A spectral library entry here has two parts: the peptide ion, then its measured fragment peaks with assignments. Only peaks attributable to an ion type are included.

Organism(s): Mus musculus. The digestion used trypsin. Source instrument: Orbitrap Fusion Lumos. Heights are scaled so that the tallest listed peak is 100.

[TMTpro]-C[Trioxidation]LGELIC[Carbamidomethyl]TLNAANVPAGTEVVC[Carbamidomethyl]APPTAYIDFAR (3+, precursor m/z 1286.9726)
(141.102,3) internal PA-CO,
(158.092,3) y1-NH3,
(169.097,5) internal PA,
(175.118,10) y1,
(186.087,5) internal NA,
(226.118,6) internal PAG,
(246.155,3) y2,
(257.124,3) internal NAA,
(296.159,3) internal PPT,
(299.171,3) internal LNA,
(305.214,11) tag ion,
(311.171,3) y5²⁺,
(327.165,6) internal PAGT,
(367.197,5) internal APPT,
(371.166,3) internal NAAN,
(393.223,35) y3,
(428.213,2) a1,
(456.207,69) b1,
(470.235,5) y8-NH3²⁺,
(508.250,4) y4,
(530.259,7) internal PPTAY,
(541.296,10) a2,
(555.276,12) internal PAGTEV,
(569.291,61) b2,
(621.334,4) y5,
(626.312,27) b3,
(643.343,5) internal PPTAYI,
(727.359,5) a4,
(755.354,48) b4,
(784.396,7) y6,
(855.433,7) y7,
(868.438,23) b5,
(956.478,8) y8,
(981.523,9) b6,
(1053.533,13) y9,
(1133.563,9) y10-NH3,
(1150.586,100) y10,
(1221.622,20) y11,
(1364.633,3) y12-NH3,
(1381.651,32) y12,
(1480.720,20) y13,
(1579.787,10) y14,
(1708.829,4) y15,
(1866.897,3) y17
Conf.: 90%

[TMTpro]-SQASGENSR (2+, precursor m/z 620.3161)
(112.086,31) imm. R-NH3,
(158.092,16) y1-NH3,
(175.118,84) y1,
(245.124,29) y2-NH3,
(262.150,21) y2,
(305.213,32) tag ion,
(376.193,100) y3,
(392.245,43) b1,
(520.305,47) b2,
(562.258,27) y5,
(591.342,48) b3,
(720.326,35) y7,
(735.394,24) b5,
(848.387,23) y8,
(864.436,61) b6
Conf.: 99%

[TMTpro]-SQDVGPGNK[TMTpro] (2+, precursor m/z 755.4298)
(155.081,3) internal GP,
(244.092,3) internal QD,
(269.124,3) internal PGN,
(305.213,39) tag ion,
(364.250,9) a1,
(392.245,25) b1,
(451.318,24) y1,
(492.309,4) a2,
(502.294,4) b2-H2O,
(520.303,11) b2,
(565.361,12) y2,
(617.319,7) b3-H2O,
(622.382,6) y3,
(635.330,100) b3,
(706.404,13) a4,
(719.435,53) y4,
(734.398,28) b4,
(759.431,3) y5-NH3,
(776.456,54) y5,
(791.419,25) b5,
(875.525,19) y6,
(945.493,3) b7,
(990.548,4) y7,
(1059.535,5) b8
Conf.: 99%

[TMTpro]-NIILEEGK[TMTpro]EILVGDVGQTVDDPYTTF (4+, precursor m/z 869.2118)
(120.080,25) imm. F,
(136.075,16) imm. Y,
(166.086,18) y1,
(267.133,19) y2,
(305.213,18) tag ion,
(419.256,21) b1,
(532.340,61) b2,
(619.372,26) internal EGK[TMTpro],
(645.424,78) b3,
(748.416,12) internal EEGK[TMTpro],
(758.507,40) b4,
(887.549,22) b5,
(1505.914,21) b8,
(1634.956,100) b9,
(1748.040,66) b10,
(1861.124,47) b11,
(1960.192,27) b12,
(2132.240,26) b14
Conf.: 90%